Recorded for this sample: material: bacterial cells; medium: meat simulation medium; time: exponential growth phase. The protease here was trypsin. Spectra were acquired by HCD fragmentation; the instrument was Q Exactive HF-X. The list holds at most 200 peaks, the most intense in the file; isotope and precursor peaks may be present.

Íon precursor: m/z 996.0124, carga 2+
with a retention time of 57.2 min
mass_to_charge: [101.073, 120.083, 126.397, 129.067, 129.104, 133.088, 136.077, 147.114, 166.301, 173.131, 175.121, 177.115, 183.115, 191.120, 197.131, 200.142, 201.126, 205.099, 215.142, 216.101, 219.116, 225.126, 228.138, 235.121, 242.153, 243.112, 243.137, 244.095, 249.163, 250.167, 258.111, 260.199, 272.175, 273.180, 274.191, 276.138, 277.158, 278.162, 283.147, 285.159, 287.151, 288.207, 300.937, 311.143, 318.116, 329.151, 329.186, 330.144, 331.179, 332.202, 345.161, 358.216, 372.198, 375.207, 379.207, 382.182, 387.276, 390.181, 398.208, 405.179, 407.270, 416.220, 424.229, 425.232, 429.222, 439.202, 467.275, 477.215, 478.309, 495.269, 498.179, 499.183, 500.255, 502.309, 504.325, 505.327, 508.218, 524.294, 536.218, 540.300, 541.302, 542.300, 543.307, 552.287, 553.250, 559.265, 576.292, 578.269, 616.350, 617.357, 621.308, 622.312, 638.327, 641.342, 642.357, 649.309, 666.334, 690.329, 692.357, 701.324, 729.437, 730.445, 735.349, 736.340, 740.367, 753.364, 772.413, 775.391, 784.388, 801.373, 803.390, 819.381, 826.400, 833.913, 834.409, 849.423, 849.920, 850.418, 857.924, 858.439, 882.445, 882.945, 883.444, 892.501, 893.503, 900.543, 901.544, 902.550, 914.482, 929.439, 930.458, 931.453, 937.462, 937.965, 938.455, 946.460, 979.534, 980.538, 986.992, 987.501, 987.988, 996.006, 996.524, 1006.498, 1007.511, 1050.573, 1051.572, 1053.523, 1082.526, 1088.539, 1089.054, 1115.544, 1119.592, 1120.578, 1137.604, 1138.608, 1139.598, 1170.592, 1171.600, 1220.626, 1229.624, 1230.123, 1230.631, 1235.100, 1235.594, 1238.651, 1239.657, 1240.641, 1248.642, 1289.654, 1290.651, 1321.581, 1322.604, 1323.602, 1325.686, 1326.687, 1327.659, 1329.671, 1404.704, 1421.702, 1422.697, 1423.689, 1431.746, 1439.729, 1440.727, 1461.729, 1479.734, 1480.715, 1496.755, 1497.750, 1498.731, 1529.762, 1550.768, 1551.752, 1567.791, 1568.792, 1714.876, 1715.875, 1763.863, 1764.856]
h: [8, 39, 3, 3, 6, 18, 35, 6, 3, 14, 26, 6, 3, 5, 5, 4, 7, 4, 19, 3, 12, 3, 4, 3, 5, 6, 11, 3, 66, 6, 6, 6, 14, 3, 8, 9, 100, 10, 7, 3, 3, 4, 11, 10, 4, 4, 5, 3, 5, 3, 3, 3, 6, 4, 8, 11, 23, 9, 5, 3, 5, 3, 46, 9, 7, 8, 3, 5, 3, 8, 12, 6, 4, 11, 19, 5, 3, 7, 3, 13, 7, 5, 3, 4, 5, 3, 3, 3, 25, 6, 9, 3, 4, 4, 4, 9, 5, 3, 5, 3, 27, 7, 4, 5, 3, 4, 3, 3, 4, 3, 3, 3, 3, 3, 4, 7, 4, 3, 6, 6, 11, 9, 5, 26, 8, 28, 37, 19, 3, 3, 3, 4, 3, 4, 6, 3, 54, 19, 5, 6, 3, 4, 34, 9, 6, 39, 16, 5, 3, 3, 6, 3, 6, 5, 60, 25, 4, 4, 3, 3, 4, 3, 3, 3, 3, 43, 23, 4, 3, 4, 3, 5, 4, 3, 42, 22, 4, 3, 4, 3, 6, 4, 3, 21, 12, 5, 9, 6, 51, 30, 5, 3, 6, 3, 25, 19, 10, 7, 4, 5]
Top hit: IYFAGNSTSASYLNDLVR
How sure: very high
Close rivals: none
Modified residues: none
Molecular formula: C89H135N23O29
Calculated monoisotopic mass: 1989.9796 Da
Error: +15.4 ppm
Bonds covered: 16 of 17
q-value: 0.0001
Explained peaks: 101.073 internal AG-CO, 120.083 immonium F, 129.067 internal AG, 136.077 immonium Y, 175.121 y(1), 191.120 internal FA-CO, 200.142 internal LN-CO, 219.116 internal FA, 228.138 internal LN, 243.112 internal AGN, 249.163 a(2), 250.167 a(2) M+1, 274.191 y(2), 276.138 internal FAG, 277.158 b(2), 278.162 b(2) M+1, 283.147 internal YF-CO, 311.143 internal YF, 330.144 internal AGNS, 382.182 internal YFA, 387.276 y(3), 390.181 internal FAGN, 424.229 b(3), 425.232 b(3) M+1, 439.202 internal YFAG, 467.275 a(4), 495.269 b(4), 502.309 y(4), 524.294 a(5), 552.287 b(5), 616.350 y(5), 617.357 y(5) M+1, 649.309 b(6)-NH3, 666.334 b(6), 729.437 y(6), 730.445 y(6) M+1, 735.349 b(7)-H2O, 736.340 b(7)-NH3, 740.367 y(14)-NH3²⁺, 753.364 b(7), 775.391 y(15)-H2O²⁺, 849.423 y(16)-NH3²⁺, 849.920 y(16)-NH3²⁺ M+1, 850.418 y(16)-NH3²⁺ M+2, 892.501 y(7), 893.503 y(7) M+1, 930.458 y(17)-H2O²⁺, 979.534 y(8), 980.538 y(8) M+1, 996.006 precursor²⁺, 1050.573 y(9), 1051.572 y(9) M+1, 1119.592 y(10)-H2O, 1120.578 y(10)-NH3, 1137.604 y(10), 1138.608 y(10) M+1, 1238.651 y(11), 1239.657 y(11) M+1, 1325.686 y(12), 1326.687 y(12) M+1, 1422.697 y(13)-NH3, 1423.689 y(13)-NH3 M+1, 1439.729 y(13), 1440.727 y(13) M+1, 1479.734 y(14)-NH3, 1496.755 y(14), 1497.750 y(14) M+1, 1550.768 y(15)-NH3, 1567.791 y(15), 1568.792 y(15) M+1, 1714.876 y(16), 1715.875 y(16) M+1